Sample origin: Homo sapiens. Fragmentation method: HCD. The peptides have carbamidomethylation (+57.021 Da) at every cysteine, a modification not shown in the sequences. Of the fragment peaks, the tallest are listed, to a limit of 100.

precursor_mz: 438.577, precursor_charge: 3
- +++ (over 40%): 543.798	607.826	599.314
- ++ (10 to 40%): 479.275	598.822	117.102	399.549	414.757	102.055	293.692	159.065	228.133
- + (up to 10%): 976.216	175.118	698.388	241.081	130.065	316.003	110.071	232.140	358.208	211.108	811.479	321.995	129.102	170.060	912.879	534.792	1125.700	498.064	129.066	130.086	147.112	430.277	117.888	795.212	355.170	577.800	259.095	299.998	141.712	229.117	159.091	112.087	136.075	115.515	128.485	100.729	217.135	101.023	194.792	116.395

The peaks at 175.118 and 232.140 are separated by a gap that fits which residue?
The observed gap, 57.022, agrees with the residue mass of glycine (G), 57.021.

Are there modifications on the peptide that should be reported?
No modifications to list.

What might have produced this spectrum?
1. VQEEIERVVGR (secure)

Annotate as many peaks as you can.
{"y9^2": 543.798, "y10^2": 607.826, "y8^2": 479.275, "y10-18^2": 598.822, "y7^2": 414.757, "immonium E": 102.055, "y5^2": 293.692, "b2": 228.133, "y1": 175.118, "y6-17": 698.388, "y2": 232.140, "y6^2": 358.208, "b2-17": 211.108, "y7-17": 811.479, "y9-18^2": 534.792, "y4": 430.277, "immonium R-17": 112.087}

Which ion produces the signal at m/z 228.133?
m/z 228.133: b2, the first 2 residues (VQ), charge 1+.

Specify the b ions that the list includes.
b2.